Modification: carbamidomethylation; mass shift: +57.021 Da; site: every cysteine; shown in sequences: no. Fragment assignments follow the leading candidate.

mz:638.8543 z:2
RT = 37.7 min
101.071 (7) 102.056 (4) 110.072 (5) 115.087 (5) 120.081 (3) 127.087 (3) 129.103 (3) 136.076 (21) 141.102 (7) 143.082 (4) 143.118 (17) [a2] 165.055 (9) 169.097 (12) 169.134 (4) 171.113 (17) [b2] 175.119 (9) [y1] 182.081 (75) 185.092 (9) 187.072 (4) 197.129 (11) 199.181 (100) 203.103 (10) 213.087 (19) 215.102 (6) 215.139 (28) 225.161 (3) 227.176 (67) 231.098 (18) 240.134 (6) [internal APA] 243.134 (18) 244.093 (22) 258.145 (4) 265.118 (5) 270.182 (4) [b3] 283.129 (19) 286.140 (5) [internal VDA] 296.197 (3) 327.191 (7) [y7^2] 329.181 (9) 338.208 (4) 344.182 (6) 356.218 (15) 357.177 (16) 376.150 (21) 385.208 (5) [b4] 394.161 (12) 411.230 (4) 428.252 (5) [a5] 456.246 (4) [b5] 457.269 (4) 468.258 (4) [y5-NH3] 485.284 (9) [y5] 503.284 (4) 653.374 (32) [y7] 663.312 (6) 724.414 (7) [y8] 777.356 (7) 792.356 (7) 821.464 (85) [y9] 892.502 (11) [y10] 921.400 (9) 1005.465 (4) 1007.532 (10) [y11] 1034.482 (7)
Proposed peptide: GLVDAPAPAPAAAR, probability 0.99
Calculated mass: 1275.6935 Da | Share of listed intensity explained: 27% | Cleavages seen: 8 of 13 | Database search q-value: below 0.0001 | Protein: Synapsin-2 (SYN2, Q92777) | Location: 98-111 | Protein's organism: Homo sapiens | Measured neutral mass: 1275.694 Da | Specificity: one end was not made by the enzyme | Order not fixed by the main ion series: G1-L2, P8-A9, P10-A13

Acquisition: Organism(s): Homo sapiens. Sample details: material: brain microvessels; extract: tryptic peptides (FASP). Peptides were generated by digestion with trypsin. Spectra were recorded on Q Exactive HF using HCD fragmentation.